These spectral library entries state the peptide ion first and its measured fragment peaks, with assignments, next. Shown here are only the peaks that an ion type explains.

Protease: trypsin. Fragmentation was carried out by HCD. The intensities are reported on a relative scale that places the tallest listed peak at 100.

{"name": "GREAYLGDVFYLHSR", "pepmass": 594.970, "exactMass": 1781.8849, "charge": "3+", "peakList": [[110.071, 7, "H immonium"], [120.081, 16, "F immonium"], [175.119, 17, "y1"], [262.152, 12, "y2"], [382.184, 5, "y3-NH3"], [399.211, 18, "y3"], [411.717, 5, "y6 2+"], [512.296, 28, "y4"], [547.275, 4, "y9 2+"], [658.332, 4, "y5-NH3"], [675.358, 61, "y5"], [822.427, 100, "y6"], [921.495, 31, "y7"], [1036.523, 27, "y8"], [1093.544, 70, "y9"]]}
Chance of being right: 99%